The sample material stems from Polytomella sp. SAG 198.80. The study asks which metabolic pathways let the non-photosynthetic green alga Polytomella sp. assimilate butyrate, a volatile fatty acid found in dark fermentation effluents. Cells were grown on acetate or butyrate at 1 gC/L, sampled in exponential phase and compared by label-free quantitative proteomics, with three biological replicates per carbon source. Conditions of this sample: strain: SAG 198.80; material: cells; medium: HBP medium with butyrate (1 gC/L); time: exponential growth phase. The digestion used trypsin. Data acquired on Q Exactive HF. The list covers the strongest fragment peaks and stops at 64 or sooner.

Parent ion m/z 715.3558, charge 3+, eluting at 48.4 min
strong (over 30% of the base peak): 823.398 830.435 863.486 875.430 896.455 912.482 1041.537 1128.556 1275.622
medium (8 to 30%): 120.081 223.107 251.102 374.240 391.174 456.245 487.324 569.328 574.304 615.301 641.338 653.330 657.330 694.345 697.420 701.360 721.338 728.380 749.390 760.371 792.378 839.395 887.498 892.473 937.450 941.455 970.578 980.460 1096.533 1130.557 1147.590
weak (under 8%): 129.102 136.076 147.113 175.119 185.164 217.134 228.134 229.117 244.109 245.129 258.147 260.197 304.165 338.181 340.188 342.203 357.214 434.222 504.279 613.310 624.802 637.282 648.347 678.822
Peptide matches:
1. SYVFGAPFFSESAIHESLR [99%]
Mods: none; Chemical formula: C100H142N24O29; Share of listed intensity explained: 34%; Bond coverage: 9 of 18; Neutral mass: 2143.046 Da
Peak annotations:
- y10+, 1128.556
- y11+, 1275.622
- y9+, 1041.537
- y8+, 912.482
- y13++, 760.371
- a2+, 223.107
- y5+, 641.338
- immonium F, 120.081
- b2+, 251.102
- immonium Y, 136.076
- y1+, 175.119
- y4+, 504.279
- VFG internal, 304.165